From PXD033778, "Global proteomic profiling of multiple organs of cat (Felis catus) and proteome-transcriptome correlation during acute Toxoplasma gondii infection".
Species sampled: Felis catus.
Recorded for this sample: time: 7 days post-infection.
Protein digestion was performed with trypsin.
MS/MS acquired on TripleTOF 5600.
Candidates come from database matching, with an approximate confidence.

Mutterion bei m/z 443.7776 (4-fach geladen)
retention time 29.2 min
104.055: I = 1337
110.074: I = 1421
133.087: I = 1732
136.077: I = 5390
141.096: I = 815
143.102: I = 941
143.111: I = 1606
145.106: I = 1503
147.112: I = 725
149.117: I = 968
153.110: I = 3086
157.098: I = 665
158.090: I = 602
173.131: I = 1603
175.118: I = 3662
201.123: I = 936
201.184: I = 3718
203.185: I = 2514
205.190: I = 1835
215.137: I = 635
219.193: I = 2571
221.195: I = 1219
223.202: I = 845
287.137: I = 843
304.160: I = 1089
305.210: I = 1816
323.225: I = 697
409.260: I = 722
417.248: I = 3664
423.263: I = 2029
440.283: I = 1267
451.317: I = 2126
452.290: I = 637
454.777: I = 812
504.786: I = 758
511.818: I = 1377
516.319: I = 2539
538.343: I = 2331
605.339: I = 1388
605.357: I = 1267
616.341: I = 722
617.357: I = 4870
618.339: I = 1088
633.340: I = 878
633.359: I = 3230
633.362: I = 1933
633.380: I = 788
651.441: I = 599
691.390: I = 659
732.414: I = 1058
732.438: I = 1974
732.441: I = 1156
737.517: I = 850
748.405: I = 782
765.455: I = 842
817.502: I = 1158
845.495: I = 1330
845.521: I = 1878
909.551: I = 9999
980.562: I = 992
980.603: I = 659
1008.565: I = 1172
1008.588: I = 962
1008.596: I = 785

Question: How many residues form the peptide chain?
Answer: 10 residues in total.

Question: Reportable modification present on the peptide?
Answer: Yes, it is modified: an iTRAQ 8-plex tag on the N-terminus and an iTRAQ 8-plex tag on K10.

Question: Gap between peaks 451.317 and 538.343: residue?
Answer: The spacing comes out at 87.026. That corresponds to serine (S), residue mass 87.032.

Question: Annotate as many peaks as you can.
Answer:
y1 451.317
y2 538.343
y3 651.441
b3 633.362
b4 732.438
b5 845.521
b5++ 423.263
b6 1008.588
b6++ 504.786
b3-NH3 616.341
a3 605.357
immonium Y 136.077

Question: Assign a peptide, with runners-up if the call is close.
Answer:
#1 (+304.21)-RGDVIYILSK(+304.21) (firm)

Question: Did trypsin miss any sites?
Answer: Total missed: 1 (after R1).

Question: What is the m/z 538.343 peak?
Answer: Peak m/z 538.343 -> y2: the last 2 residues (SK), charge 1+.

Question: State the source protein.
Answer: Src kinase-associated phosphoprotein 2 (SKAP2, A0ABI7Y5G1), residues 420 to 429.

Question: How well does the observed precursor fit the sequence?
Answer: The calculated m/z equals 443.7777; accordingly, the error equals -0.2 ppm.